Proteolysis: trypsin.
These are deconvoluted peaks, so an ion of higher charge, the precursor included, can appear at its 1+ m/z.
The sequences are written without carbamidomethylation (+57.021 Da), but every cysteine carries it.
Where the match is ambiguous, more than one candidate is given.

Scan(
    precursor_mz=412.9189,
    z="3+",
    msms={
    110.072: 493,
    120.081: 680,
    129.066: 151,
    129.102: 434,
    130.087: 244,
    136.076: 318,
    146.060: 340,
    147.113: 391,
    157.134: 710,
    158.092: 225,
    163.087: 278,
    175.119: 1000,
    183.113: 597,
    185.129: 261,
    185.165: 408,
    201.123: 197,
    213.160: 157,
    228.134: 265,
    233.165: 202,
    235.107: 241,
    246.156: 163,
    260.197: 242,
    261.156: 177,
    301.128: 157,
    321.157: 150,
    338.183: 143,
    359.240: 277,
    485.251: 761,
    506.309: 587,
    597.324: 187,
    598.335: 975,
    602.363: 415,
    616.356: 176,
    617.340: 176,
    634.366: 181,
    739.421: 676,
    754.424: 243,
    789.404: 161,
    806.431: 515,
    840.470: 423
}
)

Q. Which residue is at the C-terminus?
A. That is arginine (R).

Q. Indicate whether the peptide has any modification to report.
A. Modifications to report: none.

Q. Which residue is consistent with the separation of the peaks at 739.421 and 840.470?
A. For a gap of 101.049, the match is threonine (T), with residue mass 101.048.

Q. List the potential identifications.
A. {"ALVLTHNIISR": 0.99}

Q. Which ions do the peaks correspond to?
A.
175.119 → y1
602.363 → y5
739.421 → y6
840.470 → y7
185.129 → b2
158.092 → y1-NH3
157.134 → a2
110.072 → imm(H)

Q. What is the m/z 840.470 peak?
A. That's y7 at m/z 840.470, in other words the last 7 residues (THNIISR), charge 1+.

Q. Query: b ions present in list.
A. b2.

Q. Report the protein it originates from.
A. Mediator of RNA polymerase II transcription subunit 24 (LOC118277876, A0A2H1WYQ2, Spodoptera frugiperda), residues 693 to 703.

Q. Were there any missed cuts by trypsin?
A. None present.